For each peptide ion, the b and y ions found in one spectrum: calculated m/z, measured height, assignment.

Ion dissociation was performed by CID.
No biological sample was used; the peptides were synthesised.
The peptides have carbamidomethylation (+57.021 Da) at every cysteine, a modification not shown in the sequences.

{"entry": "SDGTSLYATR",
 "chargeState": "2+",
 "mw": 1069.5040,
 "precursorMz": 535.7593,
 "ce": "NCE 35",
 "MZ": [175.119, 203.066, 260.088, 276.167, 312.179, 347.204, 355.695, 361.135, 406.219, 434.730, 448.167, 492.243, 510.267, 561.251, 623.351, 710.383, 724.315, 795.352, 811.431, 868.452, 896.400, 983.479],
 "h": [75, 160, 52, 68, 8, 332, 20, 332, 20, 216, 93, 636, 999, 412, 380, 836, 184, 26, 113, 424, 8, 1],
 "ion": ["y1", "b2", "b3", "y2", "y5 2+", "y3", "y6 2+", "b4", "y7 2+", "y8 2+", "b5", "y9 2+", "y4", "b6", "y5", "y6", "b7", "b8", "y7", "y8", "b9", "y9"]}

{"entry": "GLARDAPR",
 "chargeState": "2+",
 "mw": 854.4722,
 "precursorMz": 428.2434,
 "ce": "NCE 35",
 "MZ": [171.113, 175.119, 242.150, 257.143, 272.172, 341.188, 343.191, 343.209, 398.251, 399.733, 458.236, 513.278, 584.315, 614.337, 681.368, 798.458],
 "h": [47, 286, 37, 28, 278, 285, 926, 926, 253, 194, 138, 999, 221, 10, 114, 1],
 "ion": ["b2", "y1", "b3", "b5 2+", "y2", "b7 2+", "y6 2+", "y3", "b4", "y7 2+", "y4", "b5", "b6", "y5", "b7", "y7"]}

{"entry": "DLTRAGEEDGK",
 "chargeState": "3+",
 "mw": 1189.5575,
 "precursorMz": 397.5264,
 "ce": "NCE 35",
 "MZ": [147.113, 160.084, 204.134, 224.606, 229.118, 243.637, 279.156, 289.127, 307.666, 317.638, 319.161, 330.166, 353.156, 372.188, 431.207, 436.709, 448.204, 481.731, 486.267, 494.223, 522.733, 538.273, 557.304, 577.246, 614.326, 634.268, 705.305, 743.368, 872.411],
 "h": [5, 1, 41, 3, 88, 2, 5, 4, 5, 5, 16, 5, 22, 11, 35, 4, 27, 999, 17, 19, 17, 6, 6, 9, 2, 6, 3, 1, 1],
 "ion": ["y1", "y3 2+", "y2", "y4 2+", "b2", "b4 2+", "b5 2+", "y5 2+", "b6 2+", "y6 2+", "y3", "b3", "y7 2+", "b7 2+", "y8 2+", "b8 2+", "y4", "y9 2+", "b4", "b9 2+", "b10 2+", "y10 2+", "b5", "y5", "b6", "y6", "y7", "b7", "b8"]}

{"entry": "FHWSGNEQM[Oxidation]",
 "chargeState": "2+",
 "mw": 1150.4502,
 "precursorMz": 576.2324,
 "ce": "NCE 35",
 "MZ": [166.053, 285.135, 294.112, 308.137, 365.159, 423.154, 429.680, 471.214, 493.709, 537.197, 558.246, 594.219, 615.267, 681.251, 729.310, 858.353, 867.330, 986.411, 1004.389],
 "h": [142, 218, 224, 1, 5, 67, 50, 252, 150, 99, 349, 110, 85, 148, 361, 539, 152, 999, 12],
 "ion": ["y1", "b2", "y2", "b5 2+", "b6 2+", "y3", "b7 2+", "b3", "b8 2+", "y4", "b4", "y5", "b5", "y6", "b6", "b7", "y7", "b8", "y8"]}

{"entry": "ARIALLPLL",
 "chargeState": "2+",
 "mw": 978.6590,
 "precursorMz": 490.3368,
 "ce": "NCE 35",
 "MZ": [228.146, 245.186, 263.179, 341.230, 342.239, 368.247, 412.267, 424.789, 454.818, 455.323, 525.351, 568.407, 638.435, 639.444, 735.488, 752.528, 848.572, 908.629],
 "h": [14, 74, 3, 35, 869, 257, 129, 739, 11, 171, 174, 18, 999, 320, 31, 28, 207, 1],
 "ion": ["b2", "y2", "b5 2+", "b3", "y3", "b7 2+", "b4", "b8 2+", "y8 2+", "y4", "b5", "y5", "b6", "y6", "b7", "y7", "b8", "y8"]}

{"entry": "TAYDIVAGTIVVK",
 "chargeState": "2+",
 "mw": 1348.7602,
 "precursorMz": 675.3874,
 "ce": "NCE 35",
 "MZ": [246.181, 336.155, 345.250, 450.300, 451.182, 458.334, 559.381, 564.266, 589.345, 616.403, 624.864, 663.335, 687.440, 734.372, 786.508, 791.393, 892.441, 899.592, 1005.525, 1014.619, 1104.594, 1177.683, 1203.662, 1248.720],
 "h": [52, 33, 92, 5, 113, 110, 125, 346, 212, 999, 11, 301, 694, 494, 892, 68, 84, 158, 54, 170, 106, 170, 198, 2],
 "ion": ["y2", "b3", "y3", "y9 2+", "b4", "y4", "y5", "b5", "y11 2+", "y6", "y12 2+", "b6", "y7", "b7", "y8", "b8", "b9", "y9", "b10", "y10", "b11", "y11", "b12", "y12"]}

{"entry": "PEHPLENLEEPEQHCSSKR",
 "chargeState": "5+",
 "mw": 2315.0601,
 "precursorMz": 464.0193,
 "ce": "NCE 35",
 "MZ": [130.753, 175.119, 213.108, 227.103, 231.111, 258.794, 287.653, 301.480, 303.214, 319.158, 344.494, 352.174, 364.162, 376.845, 387.687, 409.196, 419.860, 451.717, 465.738, 477.278, 500.568, 516.238, 530.259, 538.583, 564.764, 574.298, 581.597, 594.780, 613.937, 619.292, 629.286, 637.309, 643.307, 651.643, 693.807, 697.329, 703.341, 707.828, 714.657, 740.343, 771.857, 774.368, 817.384, 902.426, 928.434, 930.468, 963.918, 1059.510],
 "h": [1, 14, 5, 28, 2, 28, 24, 23, 4, 11, 5, 40, 67, 999, 41, 179, 72, 172, 3, 8, 28, 91, 215, 59, 663, 28, 32, 214, 7, 8, 182, 3, 4, 6, 54, 12, 46, 6, 1, 1, 3, 6, 47, 3, 7, 10, 3, 6],
 "ion": ["y3 3+", "y1", "y5 3+", "b2", "b4 2+", "y6 3+", "b5 2+", "y7 3+", "y2", "y5 2+", "y8 3+", "b6 2+", "b3", "y9 3+", "y6 2+", "b7 2+", "y10 3+", "y7 2+", "b8 2+", "y4", "y12 3+", "y8 2+", "b9 2+", "y13 3+", "y9 2+", "b5", "y14 3+", "b10 2+", "b15 3+", "y15 3+", "y10 2+", "y5", "b11 2+", "y16 3+", "y11 2+", "y17 3+", "b6", "b12 2+", "b18 3+", "y18 3+", "b13 2+", "y6", "b7", "y7", "y15 2+", "b8", "b16 2+", "b9"]}

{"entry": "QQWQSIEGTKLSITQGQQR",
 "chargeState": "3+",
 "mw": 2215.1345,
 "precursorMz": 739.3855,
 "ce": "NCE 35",
 "MZ": [244.632, 257.124, 303.178, 308.662, 359.186, 415.728, 431.236, 443.204, 459.244, 488.258, 515.786, 571.262, 579.833, 593.796, 616.316, 630.357, 650.338, 658.868, 693.854, 717.364, 723.389, 750.396, 771.378, 779.931, 800.920, 823.447, 830.448, 864.949, 887.476, 893.460, 900.421, 917.480, 957.442, 957.489, 980.516, 1021.519, 1030.564, 1044.545, 1058.490, 1158.659, 1186.585, 1259.707, 1299.669, 1316.728, 1386.701, 1445.771, 1600.833],
 "h": [11, 26, 64, 20, 59, 74, 83, 83, 48, 585, 101, 43, 189, 35, 431, 57, 133, 656, 27, 834, 643, 4, 44, 267, 14, 834, 362, 55, 311, 28, 53, 592, 27, 27, 999, 46, 285, 32, 28, 31, 10, 6, 1, 2, 2, 1, 1],
 "ion": ["y4 2+", "b2", "y2", "y5 2+", "y6 2+", "y7 2+", "y3", "b3", "y8 2+", "y4", "y9 2+", "b4", "y10 2+", "b10 2+", "y5", "y11 2+", "b11 2+", "y12 2+", "b12 2+", "y6", "y13 2+", "b13 2+", "b6", "y14 2+", "b14 2+", "y15 2+", "y7", "b15 2+", "y16 2+", "b16 2+", "b7", "y8", "b8", "b17 2+", "y17 2+", "b18 2+", "y9", "y18 2+", "b9", "y10", "b10", "y11", "b11", "y12", "b12", "y13", "b14"]}

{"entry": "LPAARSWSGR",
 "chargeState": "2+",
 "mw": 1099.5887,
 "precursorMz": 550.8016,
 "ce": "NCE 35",
 "MZ": [175.119, 211.144, 232.140, 255.163, 282.181, 319.172, 353.218, 374.696, 410.215, 435.235, 445.733, 463.746, 494.260, 505.252, 509.319, 592.284, 596.352, 748.385, 782.431, 819.422, 869.463, 890.459, 926.484, 987.512],
 "h": [284, 163, 87, 60, 126, 109, 90, 61, 193, 83, 269, 117, 999, 369, 413, 867, 115, 48, 132, 55, 212, 66, 703, 49],
 "ion": ["y1", "b2", "y2", "b5 2+", "b3", "y3", "b4", "y6 2+", "y7 2+", "b8 2+", "y8 2+", "b9 2+", "y9 2+", "y4", "b5", "y5", "b6", "y6", "b7", "y7", "b8", "y8", "b9", "y9"]}

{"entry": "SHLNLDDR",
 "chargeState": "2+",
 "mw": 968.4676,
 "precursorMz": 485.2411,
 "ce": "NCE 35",
 "MZ": [175.119, 225.098, 226.616, 283.158, 290.146, 338.182, 373.196, 398.185, 405.173, 441.725, 452.225, 518.257, 565.309, 632.300, 680.336, 745.384, 795.363, 882.443],
 "h": [155, 594, 3, 1, 790, 315, 1, 2, 69, 226, 81, 85, 74, 571, 713, 999, 98, 1],
 "ion": ["y1", "b2", "b4 2+", "b5 2+", "y2", "b3", "y6 2+", "b7 2+", "y3", "y7 2+", "b4", "y4", "b5", "y5", "b6", "y6", "b7", "y7"]}

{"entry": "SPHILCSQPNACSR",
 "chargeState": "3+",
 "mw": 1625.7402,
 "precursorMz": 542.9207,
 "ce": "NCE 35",
 "MZ": [161.579, 175.119, 185.092, 211.594, 218.121, 247.113, 262.151, 304.134, 322.151, 352.661, 354.679, 398.195, 416.690, 422.182, 435.235, 460.206, 462.224, 493.219, 510.750, 548.319, 567.772, 596.763, 603.290, 607.262, 653.306, 683.306, 704.314, 708.350, 721.835, 726.822, 795.382, 832.373, 919.405, 923.440, 1205.573, 1365.604],
 "h": [1, 5, 4, 1, 2, 3, 16, 5, 5, 840, 32, 41, 34, 52, 25, 25, 605, 78, 32, 32, 39, 20, 50, 54, 4, 14, 999, 75, 12, 10, 22, 9, 6, 290, 1, 1],
 "ion": ["b3 2+", "y1", "b2", "y3 2+", "b4 2+", "y4 2+", "y2", "y5 2+", "b3", "y6 2+", "b6 2+", "b7 2+", "y7 2+", "y3", "b4", "y8 2+", "b8 2+", "y4", "b9 2+", "b5", "b10 2+", "y10 2+", "b11 2+", "y5", "y11 2+", "b12 2+", "y6", "b6", "y12 2+", "b13 2+", "b7", "y7", "y8", "b8", "b11", "b12"]}

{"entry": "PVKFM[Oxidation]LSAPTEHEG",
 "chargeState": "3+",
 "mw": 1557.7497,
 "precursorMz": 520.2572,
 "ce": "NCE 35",
 "MZ": [163.115, 197.128, 205.082, 286.619, 310.167, 325.223, 335.146, 342.141, 366.709, 370.664, 410.225, 414.180, 445.744, 470.722, 471.183, 472.292, 494.270, 544.240, 544.794, 572.231, 609.315, 617.774, 619.327, 669.284, 677.845, 681.822, 731.356, 732.411, 740.321, 742.366, 819.443, 827.353, 890.480, 940.437, 1088.581, 1217.623, 1234.541],
 "h": [1, 48, 19, 3, 14, 13, 738, 66, 115, 65, 121, 217, 396, 6, 30, 17, 13, 8, 8, 87, 49, 13, 24, 999, 156, 155, 171, 63, 260, 41, 45, 140, 214, 16, 1, 6, 1],
 "ion": ["b3 2+", "b2", "y2", "y5 2+", "b5 2+", "b3", "y6 2+", "y3", "b6 2+", "y7 2+", "b7 2+", "y8 2+", "b8 2+", "y9 2+", "y4", "b4", "b9 2+", "y10 2+", "b10 2+", "y5", "b11 2+", "y11 2+", "b5", "y6", "b12 2+", "y12 2+", "y13 2+", "b6", "y7", "b13 2+", "b7", "y8", "b8", "y9", "b10", "b11", "y11"]}